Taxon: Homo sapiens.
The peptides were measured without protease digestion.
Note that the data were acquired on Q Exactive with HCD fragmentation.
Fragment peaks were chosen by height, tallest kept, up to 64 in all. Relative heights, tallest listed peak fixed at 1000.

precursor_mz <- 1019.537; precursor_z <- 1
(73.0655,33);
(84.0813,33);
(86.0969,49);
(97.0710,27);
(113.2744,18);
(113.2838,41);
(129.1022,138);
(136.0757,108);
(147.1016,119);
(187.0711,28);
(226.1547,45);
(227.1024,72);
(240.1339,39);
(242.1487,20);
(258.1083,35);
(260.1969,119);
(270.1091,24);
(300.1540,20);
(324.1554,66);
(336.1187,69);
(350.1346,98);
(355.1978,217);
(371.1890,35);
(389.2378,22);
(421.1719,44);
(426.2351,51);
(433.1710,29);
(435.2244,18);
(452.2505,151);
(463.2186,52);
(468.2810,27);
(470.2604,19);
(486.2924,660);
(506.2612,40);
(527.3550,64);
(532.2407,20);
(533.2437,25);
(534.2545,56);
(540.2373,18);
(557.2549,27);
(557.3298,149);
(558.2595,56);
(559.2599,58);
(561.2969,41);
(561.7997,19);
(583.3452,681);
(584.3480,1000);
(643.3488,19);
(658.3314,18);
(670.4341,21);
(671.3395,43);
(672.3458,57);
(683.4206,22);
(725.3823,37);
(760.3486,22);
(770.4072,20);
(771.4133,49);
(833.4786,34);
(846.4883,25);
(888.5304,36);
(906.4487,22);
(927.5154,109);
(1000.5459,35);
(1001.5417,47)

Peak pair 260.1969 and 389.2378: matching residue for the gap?
Gap: 129.0409 | Match: glutamate (E) | Residue mass: 129.0426

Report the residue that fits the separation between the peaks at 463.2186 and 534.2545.
The gap equals 71.0359 and corresponds to alanine (A), which has a residue mass of 71.0371.

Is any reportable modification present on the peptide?
Nope.

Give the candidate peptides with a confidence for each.
GEYIAPEKI (confidence 99%)

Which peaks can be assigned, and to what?
84.0813: imm K-NH3; 86.0969: imm L/I; 136.0757: imm Y; 187.0711: b2; 260.1969: y2; 350.1346: b3; 355.1978: int PEK; 389.2378: y3; 426.2351: int APEK; 435.2244: a4; 463.2186: b4; 468.2810: y4-H2O; 486.2924: y4; 506.2612: a5; 534.2545: b5; 557.3298: y5; 760.3486: b7; 833.4786: y7

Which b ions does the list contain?
b2, b3, b4, b5 and b7.